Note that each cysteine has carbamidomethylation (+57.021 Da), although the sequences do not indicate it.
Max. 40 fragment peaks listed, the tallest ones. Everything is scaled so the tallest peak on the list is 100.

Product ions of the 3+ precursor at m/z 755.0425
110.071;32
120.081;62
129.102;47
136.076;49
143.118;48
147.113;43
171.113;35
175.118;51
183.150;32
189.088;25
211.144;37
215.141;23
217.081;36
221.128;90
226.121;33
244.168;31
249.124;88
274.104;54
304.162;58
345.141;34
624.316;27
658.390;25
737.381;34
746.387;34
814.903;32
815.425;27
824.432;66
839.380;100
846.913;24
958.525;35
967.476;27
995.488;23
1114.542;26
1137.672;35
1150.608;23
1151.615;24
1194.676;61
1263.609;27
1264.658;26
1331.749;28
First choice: TDGALLVNAM[+15.9949]FFKPHWDER
How sure: very likely, 90%
Could also be: -
Elemental formula: C103H151N27O29S
Calculated monoisotopic mass: 2262.0892 Da
Share of listed intensity explained: 35%
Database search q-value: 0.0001
Neutral mass: 2262.106 Da
Residues the ladder does not order: T1-D2, V7-F11, P14-D17
Fragment ions: 839.380: y6 | 120.081: immonium F | 304.162: y2 | 274.104: b3 | 175.118: y1 | 217.081: b2 | 345.141: b4 | 110.071: immonium H | 814.903: y13-CH4SO++ | 967.476: y7 | 1114.542: y8 | 189.088: a2 | 846.913: y13++

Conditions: The sample was taken from Bos taurus. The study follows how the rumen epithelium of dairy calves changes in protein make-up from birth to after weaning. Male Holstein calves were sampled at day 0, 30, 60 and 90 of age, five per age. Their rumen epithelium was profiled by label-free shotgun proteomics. Proteins were cut into peptides with trypsin. Fragmentation was carried out by HCD, with Q Exactive HF as the instrument.